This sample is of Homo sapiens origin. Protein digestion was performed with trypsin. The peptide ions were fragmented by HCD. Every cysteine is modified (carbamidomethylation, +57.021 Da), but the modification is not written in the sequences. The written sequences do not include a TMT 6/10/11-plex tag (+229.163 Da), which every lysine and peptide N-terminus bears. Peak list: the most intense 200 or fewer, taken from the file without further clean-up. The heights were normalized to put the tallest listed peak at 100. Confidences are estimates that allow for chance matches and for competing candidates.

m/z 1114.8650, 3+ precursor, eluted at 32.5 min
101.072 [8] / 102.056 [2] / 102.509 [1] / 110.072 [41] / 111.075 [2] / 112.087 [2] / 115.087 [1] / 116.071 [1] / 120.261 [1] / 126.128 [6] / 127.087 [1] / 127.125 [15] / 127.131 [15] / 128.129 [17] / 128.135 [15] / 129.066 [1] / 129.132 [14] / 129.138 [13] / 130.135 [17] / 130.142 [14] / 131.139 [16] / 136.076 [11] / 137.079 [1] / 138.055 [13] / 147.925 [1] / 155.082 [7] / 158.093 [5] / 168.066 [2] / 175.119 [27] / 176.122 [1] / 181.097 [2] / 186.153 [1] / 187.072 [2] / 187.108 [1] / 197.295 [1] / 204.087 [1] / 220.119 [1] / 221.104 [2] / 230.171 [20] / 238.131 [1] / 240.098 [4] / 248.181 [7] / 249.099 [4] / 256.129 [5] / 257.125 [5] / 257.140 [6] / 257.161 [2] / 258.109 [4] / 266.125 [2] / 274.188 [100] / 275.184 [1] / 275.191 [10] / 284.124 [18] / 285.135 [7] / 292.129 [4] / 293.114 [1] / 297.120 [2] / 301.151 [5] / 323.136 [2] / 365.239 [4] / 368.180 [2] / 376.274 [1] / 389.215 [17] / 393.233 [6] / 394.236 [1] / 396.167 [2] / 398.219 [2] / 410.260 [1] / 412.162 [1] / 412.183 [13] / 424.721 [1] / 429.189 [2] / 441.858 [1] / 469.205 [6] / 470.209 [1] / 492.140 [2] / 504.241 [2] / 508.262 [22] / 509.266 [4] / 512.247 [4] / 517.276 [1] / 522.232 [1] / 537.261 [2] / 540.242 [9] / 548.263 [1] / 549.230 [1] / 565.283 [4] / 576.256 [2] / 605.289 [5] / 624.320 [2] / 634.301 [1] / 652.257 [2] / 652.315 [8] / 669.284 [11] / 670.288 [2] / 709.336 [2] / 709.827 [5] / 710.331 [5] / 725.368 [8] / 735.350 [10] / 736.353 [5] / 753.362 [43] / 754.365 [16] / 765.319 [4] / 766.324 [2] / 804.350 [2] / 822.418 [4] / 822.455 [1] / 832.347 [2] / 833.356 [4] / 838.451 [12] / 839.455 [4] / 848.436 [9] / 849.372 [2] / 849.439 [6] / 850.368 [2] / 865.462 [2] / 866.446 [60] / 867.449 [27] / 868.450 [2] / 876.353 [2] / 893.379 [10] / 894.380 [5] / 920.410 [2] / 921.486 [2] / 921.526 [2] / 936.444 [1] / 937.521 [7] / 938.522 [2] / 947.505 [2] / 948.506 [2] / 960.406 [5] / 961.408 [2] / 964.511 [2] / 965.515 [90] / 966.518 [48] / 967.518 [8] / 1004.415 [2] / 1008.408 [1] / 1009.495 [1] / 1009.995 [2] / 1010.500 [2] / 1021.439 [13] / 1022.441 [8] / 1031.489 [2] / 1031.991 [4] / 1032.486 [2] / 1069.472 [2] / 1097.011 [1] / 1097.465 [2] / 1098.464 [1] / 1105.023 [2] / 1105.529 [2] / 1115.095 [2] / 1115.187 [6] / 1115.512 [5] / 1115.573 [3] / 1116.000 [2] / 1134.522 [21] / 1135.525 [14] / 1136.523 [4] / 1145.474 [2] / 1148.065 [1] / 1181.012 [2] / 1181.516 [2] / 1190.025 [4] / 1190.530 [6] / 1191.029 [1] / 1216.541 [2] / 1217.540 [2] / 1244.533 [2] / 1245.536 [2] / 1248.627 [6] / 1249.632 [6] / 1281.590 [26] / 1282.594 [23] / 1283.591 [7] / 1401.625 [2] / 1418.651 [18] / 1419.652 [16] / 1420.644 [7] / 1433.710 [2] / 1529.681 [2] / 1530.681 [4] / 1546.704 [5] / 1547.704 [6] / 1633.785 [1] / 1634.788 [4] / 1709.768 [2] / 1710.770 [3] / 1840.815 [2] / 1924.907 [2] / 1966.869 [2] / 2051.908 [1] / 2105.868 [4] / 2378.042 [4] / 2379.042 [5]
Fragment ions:
101.072 → Q immonium
102.056 → E immonium
110.072 → H immonium
111.075 → H immonium iso1
112.087 → R-NH3 immonium
126.128 → tag reporter
127.087 → PG-CO internal
127.125 → tag reporter
127.131 → tag reporter
128.129 → tag reporter
128.135 → tag reporter
129.066 → GA internal
129.132 → tag reporter
129.138 → tag reporter
130.135 → tag reporter
130.142 → tag reporter
131.139 → tag reporter
136.076 → Y immonium
137.079 → Y immonium iso1
155.082 → PG internal
158.093 → y_1-NH3
175.119 → y_1
176.122 → y_1 iso1
187.072 → GE internal
230.171 → tag ion
238.131 → QH-CO internal
240.098 → EQ-H2O internal
257.125 → QQ internal
257.140 → HF-CO internal
257.161 → y_2-NH3
258.109 → EQ internal
266.125 → QH internal
274.188 → y_2
275.191 → y_2 iso1
284.124 → PGE internal
285.135 → HF internal
292.129 → YQ internal
293.114 → EY internal
365.239 → a_1
389.215 → y_3
393.233 → b_1
394.236 → b_1 iso1
398.219 → HFI internal
412.183 → PGEQ internal
429.189 → YQH internal
469.205 → PGEQG internal
470.209 → PGEQG internal iso1
492.140 → CTDD internal
504.241 → y_4
508.262 → b_2
509.266 → b_2 iso1
517.276 → FIQQ internal
540.242 → PGEQGA internal
565.283 → b_3
576.256 → YQHF internal
605.289 → y_5
624.320 → a_4
634.301 → b_4-H2O
652.315 → b_4
709.827 → y_11^2
710.331 → y_11^2 iso1
725.368 → a_5
735.350 → b_5-H2O
736.353 → b_5-H2O iso1
753.362 → b_5
754.365 → b_5 iso1
765.319 → y_6
766.324 → y_6 iso1
838.451 → a_6
839.455 → a_6 iso1
848.436 → b_6-H2O
849.439 → b_6-H2O iso1
866.446 → b_6
867.449 → b_6 iso1
868.450 → b_6 iso2
876.353 → y_7-NH3
893.379 → y_7
894.380 → y_7 iso1
937.521 → a_7
938.522 → a_7 iso1
947.505 → b_7-H2O
948.506 → b_7-H2O iso1
965.515 → b_7
966.518 → b_7 iso1
967.518 → b_7 iso2
1004.415 → y_8-NH3
1021.439 → y_8
1022.441 → y_8 iso1
1031.489 → b_17^2
1031.991 → b_17^2 iso1
1032.486 → b_17^2 iso2
1105.023 → b_18^2
1105.529 → b_18^2 iso1
1134.522 → y_9
1135.525 → y_9 iso1
1136.523 → y_9 iso2
1181.012 → y_20-NH3^2
1181.516 → y_20-NH3^2 iso1
1248.627 → b_10
1249.632 → b_10 iso1
1281.590 → y_10
1282.594 → y_10 iso1
1283.591 → y_10 iso2
1401.625 → y_11-NH3
1418.651 → y_11
1419.652 → y_11 iso1
1420.644 → y_11 iso2
1433.710 → b_12
1529.681 → y_12-NH3
1546.704 → y_12
1547.704 → y_12 iso1
1633.785 → b_14
1709.768 → y_13
1710.770 → y_13 iso1
1924.907 → b_16
1966.869 → y_16
2378.042 → y_20
2379.042 → y_20 iso1
Assignment: YDGSTIVPGEQGAEYQHFIQQCTDDVR, 0.99
Modifications: only the fixed ones
Chemical formula: C141[13C]4H217N38[15N]O50S
Theoretical neutral mass: 3341.5462 Da
Intensity explained: 85%
Bonds covered: 23 of 26
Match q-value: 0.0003
Precursor neutral mass: 3341.573 Da
Residues whose order the peaks leave open: P8-E10, A13-E14